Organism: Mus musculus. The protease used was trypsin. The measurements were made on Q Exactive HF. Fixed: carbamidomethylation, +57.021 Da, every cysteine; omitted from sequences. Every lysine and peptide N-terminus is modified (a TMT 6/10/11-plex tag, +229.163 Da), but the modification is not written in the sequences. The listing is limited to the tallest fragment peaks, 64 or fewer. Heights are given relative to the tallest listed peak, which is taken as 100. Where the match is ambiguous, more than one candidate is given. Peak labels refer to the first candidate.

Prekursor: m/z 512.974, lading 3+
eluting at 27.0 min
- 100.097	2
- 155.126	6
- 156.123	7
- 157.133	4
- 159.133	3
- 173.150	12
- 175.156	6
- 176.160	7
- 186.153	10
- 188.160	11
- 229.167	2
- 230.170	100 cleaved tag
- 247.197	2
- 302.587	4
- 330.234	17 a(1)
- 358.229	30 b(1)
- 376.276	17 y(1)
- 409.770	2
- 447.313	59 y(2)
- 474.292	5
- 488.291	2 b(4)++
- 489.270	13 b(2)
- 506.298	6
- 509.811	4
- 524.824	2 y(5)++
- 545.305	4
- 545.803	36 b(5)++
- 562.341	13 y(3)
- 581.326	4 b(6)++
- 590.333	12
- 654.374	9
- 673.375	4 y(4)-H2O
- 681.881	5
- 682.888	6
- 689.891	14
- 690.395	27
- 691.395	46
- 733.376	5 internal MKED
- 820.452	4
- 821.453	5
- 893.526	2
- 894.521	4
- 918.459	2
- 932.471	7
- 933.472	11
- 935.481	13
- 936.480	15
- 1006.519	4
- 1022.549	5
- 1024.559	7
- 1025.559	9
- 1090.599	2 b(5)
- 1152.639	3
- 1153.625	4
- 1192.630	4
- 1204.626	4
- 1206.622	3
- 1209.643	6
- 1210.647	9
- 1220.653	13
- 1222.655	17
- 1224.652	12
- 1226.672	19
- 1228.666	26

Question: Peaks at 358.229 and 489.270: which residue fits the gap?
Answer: The residue mass of methionine (M) is 131.040, which matches the gap of 131.041.

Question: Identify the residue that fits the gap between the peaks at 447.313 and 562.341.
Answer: Measured gap 115.028 versus residue mass 115.027: a match to aspartate (D).

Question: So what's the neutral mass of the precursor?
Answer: That works out to 1535.900 Da: (m/z − 1.00728) × 3.

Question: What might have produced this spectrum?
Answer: QMKEDAK - near certain

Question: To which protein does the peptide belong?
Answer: Troponin C, skeletal muscle (Tnnc2, P20801), residues 83 to 89.

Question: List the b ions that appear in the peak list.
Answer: b1, b2, b4, b5 and b6.